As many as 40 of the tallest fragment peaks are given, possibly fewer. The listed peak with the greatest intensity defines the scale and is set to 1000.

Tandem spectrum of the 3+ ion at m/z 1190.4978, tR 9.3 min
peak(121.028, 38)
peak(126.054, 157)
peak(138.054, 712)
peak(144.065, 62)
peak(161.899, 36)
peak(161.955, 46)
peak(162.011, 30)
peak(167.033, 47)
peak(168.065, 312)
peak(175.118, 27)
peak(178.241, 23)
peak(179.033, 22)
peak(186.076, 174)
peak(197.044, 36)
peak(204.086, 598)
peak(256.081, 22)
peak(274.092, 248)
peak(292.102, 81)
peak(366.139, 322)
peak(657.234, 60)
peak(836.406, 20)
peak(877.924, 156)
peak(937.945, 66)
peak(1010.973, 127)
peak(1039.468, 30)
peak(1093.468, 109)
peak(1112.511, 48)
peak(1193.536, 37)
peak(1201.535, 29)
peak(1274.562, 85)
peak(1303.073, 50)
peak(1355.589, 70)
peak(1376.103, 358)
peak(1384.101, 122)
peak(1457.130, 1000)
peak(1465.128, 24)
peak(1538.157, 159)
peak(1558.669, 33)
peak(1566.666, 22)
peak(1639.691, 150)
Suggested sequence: no confident match

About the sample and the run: The sample was taken from Homo sapiens. Experimental condition: material: blood plasma, purified IgG; clinical group: benign prostatic hyperplasia; extract: HILIC N-glycopeptide enrichment. Cleavage enzyme: trypsin. Precursors were fragmented using HCD; instrument: Orbitrap Fusion Lumos.